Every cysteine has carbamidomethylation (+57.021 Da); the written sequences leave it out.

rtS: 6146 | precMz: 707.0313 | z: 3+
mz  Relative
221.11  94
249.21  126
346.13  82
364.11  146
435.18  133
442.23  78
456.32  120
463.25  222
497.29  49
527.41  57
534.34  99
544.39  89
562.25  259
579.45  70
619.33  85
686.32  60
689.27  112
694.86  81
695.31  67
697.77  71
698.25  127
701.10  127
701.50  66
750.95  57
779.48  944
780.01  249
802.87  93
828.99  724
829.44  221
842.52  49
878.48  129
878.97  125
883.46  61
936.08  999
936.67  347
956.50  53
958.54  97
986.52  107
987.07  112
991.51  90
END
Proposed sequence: FTDVVGVDEAKQDLQDIVK (confidence 0.99)
Mods: none
Intensity explained: 65%
From protein: AAA+ ATPase domain-containing protein (AB1Y20_015861, A0AB34K1E8)
Fragment matches: 221.11 (a2), 249.21 (b2), 346.13 (b3-H2O), 364.11 (b3), 435.18 (a4), 456.32 (y4-H2O), 463.25 (b4), 534.34 (a5), 562.25 (b5), 579.45 (y10²⁺), 619.33 (b6), 779.48 (y14²⁺), 828.99 (y15²⁺), 878.48 (y16²⁺), 936.08 (y17²⁺), 958.54 (y8), 986.52 (y18²⁺)

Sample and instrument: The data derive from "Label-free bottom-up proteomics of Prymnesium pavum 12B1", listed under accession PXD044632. Source species: Prymnesium parvum. Experimental condition: strain: 12B1; material: lyophilized cell pellet; extract: tryptic peptides (urea/SDS lysate). The digesting enzyme was trypsin. Fragmentation: CID; instrument: Orbitrap Fusion. Low-resolution MS/MS; allow 0.5 m/z on fragment masses.